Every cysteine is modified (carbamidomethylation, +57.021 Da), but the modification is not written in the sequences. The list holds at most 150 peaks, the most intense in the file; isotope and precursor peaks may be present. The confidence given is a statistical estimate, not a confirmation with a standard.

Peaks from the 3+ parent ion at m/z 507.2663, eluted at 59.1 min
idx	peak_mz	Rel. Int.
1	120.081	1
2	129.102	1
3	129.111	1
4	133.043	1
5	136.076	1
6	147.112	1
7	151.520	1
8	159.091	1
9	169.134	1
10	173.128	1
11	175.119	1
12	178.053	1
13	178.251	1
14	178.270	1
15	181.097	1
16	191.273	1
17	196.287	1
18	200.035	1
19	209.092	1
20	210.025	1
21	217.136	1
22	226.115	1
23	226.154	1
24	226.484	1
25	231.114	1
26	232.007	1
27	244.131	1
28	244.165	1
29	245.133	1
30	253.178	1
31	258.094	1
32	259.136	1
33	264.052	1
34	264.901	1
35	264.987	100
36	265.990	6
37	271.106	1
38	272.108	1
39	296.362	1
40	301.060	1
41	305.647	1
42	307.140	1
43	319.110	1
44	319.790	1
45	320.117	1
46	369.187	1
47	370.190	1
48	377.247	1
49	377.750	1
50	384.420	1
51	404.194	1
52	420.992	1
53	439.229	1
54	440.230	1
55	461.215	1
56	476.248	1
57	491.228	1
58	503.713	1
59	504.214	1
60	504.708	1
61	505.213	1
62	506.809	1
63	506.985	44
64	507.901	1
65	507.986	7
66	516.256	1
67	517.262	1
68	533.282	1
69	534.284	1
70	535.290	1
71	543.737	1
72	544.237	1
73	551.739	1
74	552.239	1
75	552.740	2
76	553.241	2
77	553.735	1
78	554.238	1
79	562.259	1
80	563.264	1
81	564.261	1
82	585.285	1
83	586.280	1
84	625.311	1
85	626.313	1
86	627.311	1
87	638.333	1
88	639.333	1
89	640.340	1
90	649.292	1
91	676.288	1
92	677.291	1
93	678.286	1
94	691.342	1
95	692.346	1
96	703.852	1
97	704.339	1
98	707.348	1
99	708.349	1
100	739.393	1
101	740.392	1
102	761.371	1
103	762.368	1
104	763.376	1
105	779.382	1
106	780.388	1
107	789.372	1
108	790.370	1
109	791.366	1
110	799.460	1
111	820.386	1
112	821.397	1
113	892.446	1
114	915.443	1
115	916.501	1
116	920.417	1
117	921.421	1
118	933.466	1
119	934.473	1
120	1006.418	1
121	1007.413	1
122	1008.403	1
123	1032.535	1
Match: LMDKVLESLSCPK
Reliability: fairly high, 90%
Also possible: none in contention
Elemental formula: C65H114N16O21S2
Monoisotopic mass: 1518.7786 Da
Share of listed intensity explained: 6%
Bonds covered: 10 of 12
Taxon: Mus musculus
Measured neutral mass: 1518.777 Da
Residues whose order the peaks leave open: D3-K4, S8-L9
Peak assignments: y1 = 147.112, y2 = 244.165, y3 = 404.194, y4 = 491.228, y6 = 691.342, y7 = 820.386, y8 = 933.466, y9 = 1032.535, y11^2+ = 638.333, y12^2+ = 703.852, b2 = 245.133, y1-18 = 129.102, y2-18 = 226.154, y8-18 = 915.443, a2 = 217.136, imm. C(cam) = 133.043, y6 isotope = 692.346, y8 isotope = 934.473

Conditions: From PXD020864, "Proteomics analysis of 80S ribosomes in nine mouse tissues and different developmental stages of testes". The sample was sourced from Mus musculus. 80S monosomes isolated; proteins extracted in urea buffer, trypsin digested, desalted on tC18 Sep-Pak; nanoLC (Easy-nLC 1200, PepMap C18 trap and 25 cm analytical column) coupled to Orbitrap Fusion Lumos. Recorded for this sample: material: liver; time: adult; extract: 80S ribosome (monosome) proteins. The protein sample was treated with trypsin for digestion. Fragmentation was carried out by HCD, with Orbitrap Fusion Lumos as the instrument.